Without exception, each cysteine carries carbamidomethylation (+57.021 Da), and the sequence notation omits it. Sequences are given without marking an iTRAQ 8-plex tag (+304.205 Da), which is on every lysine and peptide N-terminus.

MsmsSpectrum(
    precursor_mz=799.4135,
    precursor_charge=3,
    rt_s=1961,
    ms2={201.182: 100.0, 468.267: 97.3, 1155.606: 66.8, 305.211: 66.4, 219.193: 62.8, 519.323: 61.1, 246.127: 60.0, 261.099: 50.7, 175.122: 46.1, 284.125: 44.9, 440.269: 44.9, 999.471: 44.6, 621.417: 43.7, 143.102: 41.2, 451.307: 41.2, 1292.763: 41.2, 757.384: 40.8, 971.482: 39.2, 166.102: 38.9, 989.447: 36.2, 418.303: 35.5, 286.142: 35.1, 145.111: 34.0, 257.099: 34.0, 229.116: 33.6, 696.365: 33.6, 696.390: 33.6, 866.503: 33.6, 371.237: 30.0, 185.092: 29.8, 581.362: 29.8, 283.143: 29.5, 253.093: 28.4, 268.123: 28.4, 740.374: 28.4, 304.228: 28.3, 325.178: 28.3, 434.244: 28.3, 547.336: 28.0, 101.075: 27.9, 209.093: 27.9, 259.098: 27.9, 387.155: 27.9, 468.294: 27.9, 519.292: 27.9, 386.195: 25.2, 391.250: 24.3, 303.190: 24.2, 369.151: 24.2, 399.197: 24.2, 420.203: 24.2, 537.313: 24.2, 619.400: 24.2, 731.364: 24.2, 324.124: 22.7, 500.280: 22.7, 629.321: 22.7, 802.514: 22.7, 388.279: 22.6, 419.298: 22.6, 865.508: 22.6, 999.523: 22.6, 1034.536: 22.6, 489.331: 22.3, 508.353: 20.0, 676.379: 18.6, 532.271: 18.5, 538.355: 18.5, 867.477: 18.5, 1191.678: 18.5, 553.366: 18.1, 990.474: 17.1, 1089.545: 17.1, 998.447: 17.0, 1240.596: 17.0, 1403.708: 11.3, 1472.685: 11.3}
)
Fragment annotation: y1 = 175.122, tag ion = 305.211, y3 = 371.237, b1 = 468.267, y4 = 500.280, a2 = 553.366, b2 = 581.362, y5 = 629.321, b3 = 696.390, y6 = 757.384, y10 = 1155.606
Sequences that fit:
1. YIDSTDLEPSTLQEEPVR (confident, 99%)
Molecular formula: C97[13C]7H166N25[15N]O38 | Monoisotopic mass: 2395.2062 Da | Precursor mass error: +5.2 ppm | Source protein: CTP synthase (Ctps1, A0ABK0L143) | Species: Rattus norvegicus

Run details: Species sampled: Rattus norvegicus. The sample: strain: Sprague-Dawley; material: whole brain tissue; time: 24 h after surgery; mixed groups: cecal ligation and puncture sepsis and sham surgery. The protein sample was treated with trypsin for digestion. The instrument used was TripleTOF 5600.